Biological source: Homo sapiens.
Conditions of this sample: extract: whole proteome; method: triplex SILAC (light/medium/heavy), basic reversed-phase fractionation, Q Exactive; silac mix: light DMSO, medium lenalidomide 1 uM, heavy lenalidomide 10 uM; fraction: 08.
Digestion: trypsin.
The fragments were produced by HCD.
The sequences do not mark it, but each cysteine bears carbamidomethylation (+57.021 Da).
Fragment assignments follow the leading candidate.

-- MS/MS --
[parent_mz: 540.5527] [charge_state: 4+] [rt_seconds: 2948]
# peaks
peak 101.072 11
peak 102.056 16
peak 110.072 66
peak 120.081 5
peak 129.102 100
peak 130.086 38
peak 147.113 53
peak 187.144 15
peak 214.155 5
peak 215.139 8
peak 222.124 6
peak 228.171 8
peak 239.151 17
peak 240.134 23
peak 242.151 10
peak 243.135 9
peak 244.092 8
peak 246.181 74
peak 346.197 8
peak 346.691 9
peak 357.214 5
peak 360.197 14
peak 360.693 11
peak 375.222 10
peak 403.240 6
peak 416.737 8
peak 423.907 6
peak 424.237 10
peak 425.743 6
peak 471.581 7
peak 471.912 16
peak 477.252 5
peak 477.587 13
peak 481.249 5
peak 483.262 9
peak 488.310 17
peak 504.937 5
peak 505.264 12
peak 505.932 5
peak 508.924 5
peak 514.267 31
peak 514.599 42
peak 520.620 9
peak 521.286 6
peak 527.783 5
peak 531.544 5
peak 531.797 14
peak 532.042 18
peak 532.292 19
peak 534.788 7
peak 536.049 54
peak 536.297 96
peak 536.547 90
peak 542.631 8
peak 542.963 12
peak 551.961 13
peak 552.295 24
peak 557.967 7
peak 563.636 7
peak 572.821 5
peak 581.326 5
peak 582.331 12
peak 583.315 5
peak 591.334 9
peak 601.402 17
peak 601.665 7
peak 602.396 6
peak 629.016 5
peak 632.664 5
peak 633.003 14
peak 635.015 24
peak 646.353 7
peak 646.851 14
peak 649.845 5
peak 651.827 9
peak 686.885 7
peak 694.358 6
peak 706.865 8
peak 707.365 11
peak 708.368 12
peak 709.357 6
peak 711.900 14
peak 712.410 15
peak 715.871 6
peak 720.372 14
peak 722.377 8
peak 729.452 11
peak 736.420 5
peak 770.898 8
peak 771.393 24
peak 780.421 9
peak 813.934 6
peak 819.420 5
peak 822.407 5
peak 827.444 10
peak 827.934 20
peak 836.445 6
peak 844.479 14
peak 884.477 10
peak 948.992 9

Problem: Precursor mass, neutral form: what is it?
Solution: Taking the proton mass 1.00728 off the m/z and then multiplying by 4 gives 2158.182 Da.

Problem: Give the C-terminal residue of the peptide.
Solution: K, lysine.

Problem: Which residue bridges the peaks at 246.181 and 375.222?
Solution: gap=129.041; residue=glutamate (E); residue mass=129.043

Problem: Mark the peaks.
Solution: 147.113 y1 +K | 246.181 y2 +V | 375.222 y3 +E | 488.310 y4 +L | 601.402 y5 +L | 729.452 y6 +Q | 844.479 y7 +D | 534.788 y9 2+ +SH | 591.334 y10 2+ +L | 711.900 y12 2+ +LQ | 780.421 y13 2+ +H | 520.620 y13 3+ | 563.636 y14 3+ +E | 635.015 y16 3+ +TL | 425.743 b7 2+ | 715.871 b12 2+ | 477.587 b12 3+ | 836.445 b14 2+ +QL | 557.967 b14 3+ | 129.102 y1-H2O | 130.086 y1-NH3 | 228.171 y2-H2O | 357.214 y3-H2O | 827.444 y7-NH3 | 646.353 y11-H2O 2+ | 646.851 y11-NH3 2+ | 239.151 b2-H2O | 240.134 b2-NH3 | 120.081 b2-H2O 2+ | 582.331 b5-H2O | 583.315 b5-NH3 | 720.372 b6-NH3 | 360.197 b6-H2O 2+ | 360.693 b6-NH3 2+ | 416.737 b7-H2O 2+ | 581.326 b10-NH3 2+ | 649.845 b11-NH3 2+ | 706.865 b12-H2O 2+ | 707.365 b12-NH3 2+ | 770.898 b13-H2O 2+ | 771.393 b13-NH3 2+ | 827.934 b14-NH3 2+ | 884.477 b15-NH3 2+ | 948.992 b16-NH3 2+ | 101.072 a1 | 536.049 precursor-H2O 4+ | 536.297 precursor-NH3 4+ | 187.144 internal TL-CO | 214.155 internal LQ-CO | 215.139 internal TL | 242.151 internal LQ | 243.135 internal LE | 244.092 internal DQ | 102.056 immonium E | 110.072 immonium H | 536.547 precursor-NH3 4+ iso1

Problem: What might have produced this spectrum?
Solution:
* QKTLEHLQLSHDQLLEVK, very high, 99%

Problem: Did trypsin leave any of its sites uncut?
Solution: The sequence shows 1: after K2.

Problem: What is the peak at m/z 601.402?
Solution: For m/z 601.402, the assignment is y5: the last 5 residues (LLEVK), charge 1+.